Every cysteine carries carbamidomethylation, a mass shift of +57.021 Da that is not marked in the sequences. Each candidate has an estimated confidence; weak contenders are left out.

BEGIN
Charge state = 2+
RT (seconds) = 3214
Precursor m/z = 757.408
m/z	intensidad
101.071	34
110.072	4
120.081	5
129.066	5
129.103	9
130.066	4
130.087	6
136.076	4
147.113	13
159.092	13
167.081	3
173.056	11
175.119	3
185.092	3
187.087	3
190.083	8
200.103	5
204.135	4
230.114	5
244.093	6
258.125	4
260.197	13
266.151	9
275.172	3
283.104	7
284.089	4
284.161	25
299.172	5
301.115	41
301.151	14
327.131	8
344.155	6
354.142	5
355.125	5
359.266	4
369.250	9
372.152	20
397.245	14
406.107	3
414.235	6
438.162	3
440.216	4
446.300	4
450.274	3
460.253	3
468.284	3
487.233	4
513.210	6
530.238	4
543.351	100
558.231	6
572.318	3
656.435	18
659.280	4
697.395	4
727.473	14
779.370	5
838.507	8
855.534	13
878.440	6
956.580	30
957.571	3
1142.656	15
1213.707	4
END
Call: GDQAWTQALPSVIK, 0.99
Formula: C68H108N18O21
Share of listed intensity explained: 82%
Backbone bonds with an ion: 12 of 13
Assignments: 101.071 immonium Q, 129.103 y1-H2O, 130.087 y1-NH3, 147.113 y1, 159.092 immonium W, 167.081 int PS-H2O, 173.056 b2, 185.092 int PS, 200.103 int QA, 230.114 int TQ, 244.093 int DQ, 258.125 int AW, 260.197 y2, 266.151 int PSV-H2O, 283.104 b3-H2O, 284.089 b3-NH3, 284.161 int PSV, 301.115 b3, 301.151 int TQA, 344.155 a4, 354.142 b4-H2O, 355.125 b4-NH3, 359.266 y3, 372.152 b4, 397.245 int LPSV, 414.235 int TQAL, 446.300 y4, 487.233 int QAWT, 530.238 a5, 543.351 y5, 558.231 b5, 656.435 y6, 659.280 b6, 727.473 y7, 838.507 y8-NH3, 855.534 y8, 956.580 y9, 1142.656 y10, 1213.707 y11

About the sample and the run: The sample under study is from Homo sapiens. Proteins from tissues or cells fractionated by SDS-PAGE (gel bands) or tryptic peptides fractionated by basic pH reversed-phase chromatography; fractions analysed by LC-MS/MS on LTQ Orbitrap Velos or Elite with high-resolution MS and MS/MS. Sample details: clinical group: histologically normal; time: adult; material: kidney; extract: basic reversed-phase peptide fractionation; method: basic reversed-phase fractionation, LTQ Orbitrap Velos; fraction: 15. Fragmentation: HCD.